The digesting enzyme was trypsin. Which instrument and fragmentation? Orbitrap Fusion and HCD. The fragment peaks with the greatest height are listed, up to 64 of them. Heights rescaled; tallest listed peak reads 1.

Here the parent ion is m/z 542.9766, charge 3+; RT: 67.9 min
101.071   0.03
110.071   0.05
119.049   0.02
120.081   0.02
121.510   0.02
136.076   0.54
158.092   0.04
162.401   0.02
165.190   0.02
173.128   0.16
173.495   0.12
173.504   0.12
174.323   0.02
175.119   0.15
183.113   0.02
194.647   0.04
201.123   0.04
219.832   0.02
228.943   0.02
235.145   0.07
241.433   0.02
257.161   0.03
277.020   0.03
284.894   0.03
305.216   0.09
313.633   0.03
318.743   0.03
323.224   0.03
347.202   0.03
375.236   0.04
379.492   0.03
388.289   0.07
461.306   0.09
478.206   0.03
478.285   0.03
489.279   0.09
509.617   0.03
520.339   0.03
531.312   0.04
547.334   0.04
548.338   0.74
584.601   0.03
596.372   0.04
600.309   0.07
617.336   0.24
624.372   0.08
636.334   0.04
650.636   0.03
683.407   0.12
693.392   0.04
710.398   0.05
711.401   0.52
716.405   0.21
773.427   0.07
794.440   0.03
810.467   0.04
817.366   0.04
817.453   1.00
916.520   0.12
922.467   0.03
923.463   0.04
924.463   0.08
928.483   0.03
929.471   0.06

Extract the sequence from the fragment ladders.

For precursor m/z 542.9766 and charge 3+: neutral mass 1625.908 Da.

Stepping through the y ions from the C-terminus, beginning from water plus a proton (19.018):
y1 175.119: +156.101 = R
y3 375.236: +200.117 = a mass that would fit L/I + S, or T + V
y4 489.279: +114.043 = N
y5 617.336: +128.057 = Q
y6 716.405: +99.069 = V
y7 817.453: +101.048 = T
y8 916.520: +99.067 = V
Going from the last y ion to the whole peptide (MH+): 710.40 = a gap, left open

Reading from the N-terminal end, the b series starts at a proton (1.007):
b2 548.338: +547.331 = a mass that would fit D + K(+304.21)
b3 711.401: +163.063 = Y
b4 810.467: +99.066 = V

Combined: <gap 547.331>YVTVQN<gap 200.117>R. These steps give only the mass of each gap.

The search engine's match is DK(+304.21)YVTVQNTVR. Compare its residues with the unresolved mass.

DK(+304.21) weighs 547.329, for the gap of 547.331.
TV weighs 200.116, for the gap of 200.117.
Peptide mass: 1625.906 Da (calculated).

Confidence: high
Assigned peaks: y1 at 175.119, y3 at 375.236, y4 at 489.279, y5 at 617.336, y6 at 716.405, y7 at 817.453, y8 at 916.520, b2 at 548.338, b3 at 711.401, b4 at 810.467, y1-NH3 at 158.092, y2-NH3 at 257.161, y5-NH3 at 600.309, b2-NH3 at 531.312, b3-H2O at 693.392, b3-H2O 2+ at 347.202, a2 at 520.339, a3 at 683.407, internal VT-CO at 173.128, internal VT-H2O at 183.113, internal VT at 201.123, internal K(+304.21)Y at 596.372, imm. Q at 101.071, imm. Y at 136.076, tag ion at 305.216